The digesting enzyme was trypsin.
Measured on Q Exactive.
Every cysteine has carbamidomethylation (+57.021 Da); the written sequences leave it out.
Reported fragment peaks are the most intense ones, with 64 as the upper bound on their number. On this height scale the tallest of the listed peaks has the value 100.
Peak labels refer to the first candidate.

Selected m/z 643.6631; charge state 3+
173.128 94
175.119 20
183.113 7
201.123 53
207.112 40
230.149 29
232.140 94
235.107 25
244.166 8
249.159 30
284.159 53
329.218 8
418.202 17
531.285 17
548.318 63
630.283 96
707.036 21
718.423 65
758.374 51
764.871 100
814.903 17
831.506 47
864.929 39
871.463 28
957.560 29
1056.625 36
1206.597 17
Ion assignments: 173.128 (a2); 175.119 (y1); 183.113 (b2-H2O); 201.123 (b2); 232.140 (y2); 284.159 (b3-H2O); 418.202 (y4); 630.283 (y6); 758.374 (y7); 764.871 (y14++); 864.929 (y16++); 871.463 (y8)
Matches:
* VTTVGDDIAWIKPDAN(deam)GR	90%
Modified residues: deamidation on N16
Theoretical neutral mass: 1927.9640 Da
Measured neutral mass: 1927.967 Da
Residues the ladder does not order: V1-T2, T3-V4, G5-W10, P13-D14, A15-N16